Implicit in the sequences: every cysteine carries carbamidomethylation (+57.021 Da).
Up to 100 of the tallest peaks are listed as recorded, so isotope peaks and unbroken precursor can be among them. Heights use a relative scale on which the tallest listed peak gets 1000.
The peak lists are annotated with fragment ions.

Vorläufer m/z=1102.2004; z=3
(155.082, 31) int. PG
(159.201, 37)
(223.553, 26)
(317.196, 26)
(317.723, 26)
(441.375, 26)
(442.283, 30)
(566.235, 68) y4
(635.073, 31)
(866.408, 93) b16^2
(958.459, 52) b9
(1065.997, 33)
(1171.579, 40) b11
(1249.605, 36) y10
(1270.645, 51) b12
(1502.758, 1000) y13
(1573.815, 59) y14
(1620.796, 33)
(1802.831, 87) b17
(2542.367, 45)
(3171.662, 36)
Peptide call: DLRNVSTGDVNVEM(ox)NAAPGVDLTQLLNNM(diox)R, 35%
Observed mass: 3303.579 Da

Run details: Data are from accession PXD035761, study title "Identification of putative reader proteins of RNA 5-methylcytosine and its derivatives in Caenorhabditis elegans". The sample derives from Caenorhabditis elegans. The sample: material: whole worm lysate, RNA bait pulldown; time: gravid adult; medium: NGM plates with E. coli HB101. The protein sample was treated with trypsin for digestion. Note that the instrument was Q Exactive. The peak lists were processed by MaxQuant, which moves fragments of known charge to their 1+ m/z.